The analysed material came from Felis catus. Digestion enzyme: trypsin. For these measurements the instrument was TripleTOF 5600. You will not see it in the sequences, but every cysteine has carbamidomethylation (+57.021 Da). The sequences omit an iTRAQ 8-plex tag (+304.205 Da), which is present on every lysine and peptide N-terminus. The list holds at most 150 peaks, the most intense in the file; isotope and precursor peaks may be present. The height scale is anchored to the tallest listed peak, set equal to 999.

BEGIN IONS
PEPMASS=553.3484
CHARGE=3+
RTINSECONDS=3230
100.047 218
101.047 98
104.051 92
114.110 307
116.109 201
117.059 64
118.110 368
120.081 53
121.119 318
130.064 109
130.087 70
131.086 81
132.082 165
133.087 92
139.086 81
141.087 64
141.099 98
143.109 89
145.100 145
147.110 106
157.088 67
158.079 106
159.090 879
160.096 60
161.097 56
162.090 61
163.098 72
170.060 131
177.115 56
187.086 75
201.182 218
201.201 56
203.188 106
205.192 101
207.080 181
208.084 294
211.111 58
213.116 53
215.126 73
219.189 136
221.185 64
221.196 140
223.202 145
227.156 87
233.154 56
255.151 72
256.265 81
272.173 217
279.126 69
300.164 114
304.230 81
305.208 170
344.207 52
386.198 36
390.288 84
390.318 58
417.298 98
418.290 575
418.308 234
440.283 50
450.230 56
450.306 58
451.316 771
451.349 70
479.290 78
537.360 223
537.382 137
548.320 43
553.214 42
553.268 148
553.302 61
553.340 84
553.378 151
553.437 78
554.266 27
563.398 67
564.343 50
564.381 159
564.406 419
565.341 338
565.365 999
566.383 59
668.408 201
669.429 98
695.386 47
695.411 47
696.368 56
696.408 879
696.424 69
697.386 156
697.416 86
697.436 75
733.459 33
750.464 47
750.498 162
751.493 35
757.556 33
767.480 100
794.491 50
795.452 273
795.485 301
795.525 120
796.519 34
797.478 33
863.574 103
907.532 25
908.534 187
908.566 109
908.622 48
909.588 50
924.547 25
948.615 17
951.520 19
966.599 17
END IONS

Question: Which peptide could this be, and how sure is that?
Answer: LFMVLWLK
Certainty: 99%
Runners-up: none close

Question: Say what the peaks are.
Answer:
ion	m/z
b2	565.365
W immonium	159.090
b3	696.408
y1	451.316
b1	418.290
y2	564.406
tag reporter	118.110
tag reporter	121.119
tag reporter	114.110
b4	795.485
a2	537.360
tag reporter	116.109
a3	668.408
y3	750.498
b5	908.566
y4	863.574
a4	767.480
M immonium	104.051
b3 iso1	697.416
y3-NH3	733.459

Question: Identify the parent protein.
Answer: Chloride intracellular channel protein (CLIC1, A0ABI7Y7D5), residues 19 to 26.

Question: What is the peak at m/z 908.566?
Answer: The peak at m/z 908.566 belongs to b5, i.e. the first 5 residues (LFMVL), charge 1+.

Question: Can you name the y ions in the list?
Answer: y1, y2, y3 and y4.

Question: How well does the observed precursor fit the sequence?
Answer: The error is -1.0 ppm, given a calculated m/z of 553.3490.